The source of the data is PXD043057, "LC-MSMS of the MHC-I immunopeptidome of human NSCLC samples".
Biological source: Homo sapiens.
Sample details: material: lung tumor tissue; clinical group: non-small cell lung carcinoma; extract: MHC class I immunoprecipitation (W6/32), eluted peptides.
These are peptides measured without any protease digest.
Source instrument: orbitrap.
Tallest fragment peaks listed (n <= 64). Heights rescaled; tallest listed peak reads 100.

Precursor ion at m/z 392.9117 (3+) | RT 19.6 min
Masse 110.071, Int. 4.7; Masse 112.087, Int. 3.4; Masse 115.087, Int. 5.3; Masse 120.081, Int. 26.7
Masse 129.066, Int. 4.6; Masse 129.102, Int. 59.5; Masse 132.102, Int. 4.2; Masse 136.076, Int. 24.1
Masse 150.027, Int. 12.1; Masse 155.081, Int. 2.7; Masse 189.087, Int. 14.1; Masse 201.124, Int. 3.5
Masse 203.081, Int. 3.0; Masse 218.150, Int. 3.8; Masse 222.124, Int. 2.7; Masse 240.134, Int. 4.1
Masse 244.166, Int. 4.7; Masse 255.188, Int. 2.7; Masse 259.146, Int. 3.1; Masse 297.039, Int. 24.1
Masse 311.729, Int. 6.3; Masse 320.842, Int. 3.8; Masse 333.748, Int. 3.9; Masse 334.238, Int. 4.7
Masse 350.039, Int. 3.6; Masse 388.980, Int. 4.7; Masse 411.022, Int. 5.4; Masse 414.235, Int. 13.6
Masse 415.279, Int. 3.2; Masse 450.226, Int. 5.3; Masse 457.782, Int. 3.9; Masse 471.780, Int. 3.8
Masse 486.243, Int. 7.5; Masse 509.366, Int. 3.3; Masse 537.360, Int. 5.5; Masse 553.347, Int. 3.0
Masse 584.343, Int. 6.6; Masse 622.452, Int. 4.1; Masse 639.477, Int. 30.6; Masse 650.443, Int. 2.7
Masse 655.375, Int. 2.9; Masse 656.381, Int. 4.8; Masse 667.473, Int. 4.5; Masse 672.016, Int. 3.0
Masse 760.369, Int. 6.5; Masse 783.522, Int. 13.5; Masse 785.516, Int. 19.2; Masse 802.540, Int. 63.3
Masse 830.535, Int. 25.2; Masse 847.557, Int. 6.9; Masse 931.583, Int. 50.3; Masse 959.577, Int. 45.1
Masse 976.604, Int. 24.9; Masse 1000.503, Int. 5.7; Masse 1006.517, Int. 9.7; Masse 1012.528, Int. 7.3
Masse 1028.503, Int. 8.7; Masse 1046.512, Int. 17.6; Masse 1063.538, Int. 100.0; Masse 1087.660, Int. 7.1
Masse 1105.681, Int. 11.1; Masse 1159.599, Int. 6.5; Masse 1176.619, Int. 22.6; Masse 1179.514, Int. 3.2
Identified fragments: 218.150 -> y2 +KA | 667.473 -> b5 | 334.238 -> b5^2 | 830.535 -> b6 +Y | 959.577 -> b7 +E | 201.124 -> y2-NH3 | 537.360 -> b4-NH3 | 650.443 -> b5-NH3 | 471.780 -> b7-NH3^2 | 639.477 -> a5 | 802.540 -> a6 | 931.583 -> a7 | 112.087 -> Imm-R-NH3 | 136.076 -> Imm-Y
Possible sequences: {"RRKLIYEKA": "99%"}
Calculated mass: 1175.7139 Da
Precursor error: -0.5 ppm
Bonds covered: 3 of 8
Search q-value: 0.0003
Species: Homo sapiens
Precursor neutral mass: 1175.713 Da